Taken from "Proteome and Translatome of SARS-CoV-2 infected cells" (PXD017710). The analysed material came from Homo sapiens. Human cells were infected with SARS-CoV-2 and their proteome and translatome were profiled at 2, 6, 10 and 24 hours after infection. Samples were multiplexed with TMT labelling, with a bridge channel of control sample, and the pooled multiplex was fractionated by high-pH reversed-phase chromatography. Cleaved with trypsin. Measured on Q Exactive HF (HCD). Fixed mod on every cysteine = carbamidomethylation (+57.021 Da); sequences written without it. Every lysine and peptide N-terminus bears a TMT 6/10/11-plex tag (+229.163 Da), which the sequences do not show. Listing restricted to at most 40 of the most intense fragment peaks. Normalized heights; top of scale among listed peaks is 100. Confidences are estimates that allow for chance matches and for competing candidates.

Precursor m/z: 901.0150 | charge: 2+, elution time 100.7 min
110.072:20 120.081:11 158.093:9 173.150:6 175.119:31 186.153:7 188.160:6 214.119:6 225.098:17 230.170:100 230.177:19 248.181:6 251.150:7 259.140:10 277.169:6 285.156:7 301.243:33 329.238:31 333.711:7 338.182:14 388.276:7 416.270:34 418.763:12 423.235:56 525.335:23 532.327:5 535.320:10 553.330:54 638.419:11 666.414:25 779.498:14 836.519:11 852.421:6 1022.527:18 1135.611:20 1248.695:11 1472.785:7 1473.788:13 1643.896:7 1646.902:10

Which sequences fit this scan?
VSHLLGINVTDFTR
P(correct): 0.99
Alternatives: nothing close

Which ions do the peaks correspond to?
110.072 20 H immonium
120.081 11 F immonium
158.093 9 y1-NH3
173.150 6 unassigned
175.119 31 y1
186.153 7 unassigned
188.160 6 unassigned
214.119 6 internal-NV
225.098 17 internal-SH
230.170 100 intact tag
230.177 19 unassigned
248.181 6 unassigned
251.150 7 internal-HL
259.140 10 y2-NH3
277.169 6 unassigned
285.156 7 internal-GIN
301.243 33 a1
329.238 31 b1
333.711 7 unassigned
338.182 14 internal-SHL
388.276 7 a2
416.270 34 b2
418.763 12 unassigned
423.235 56 y3
525.335 23 a3
532.327 5 b8²⁺
535.320 10 b3-H2O
553.330 54 b3
638.419 11 a4
666.414 25 b4
779.498 14 b5
836.519 11 b6
852.421 6 y7
1022.527 18 y9
1135.611 20 y10
1248.695 11 y11
1472.785 7 y13
1473.788 13 y13+i
1643.896 7 unassigned
1646.902 10 unassigned

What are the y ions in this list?
y1, y3, y7, y9, y10, y11 and y13.

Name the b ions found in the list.
b1, b2, b3, b4, b5, b6 and b8.

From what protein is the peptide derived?
Myosin-9 (MYH9, P35579), residues 374 to 387.

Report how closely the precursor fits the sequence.
The theoretical value, m/z 901.0121, yields a relative error of +3.2 ppm.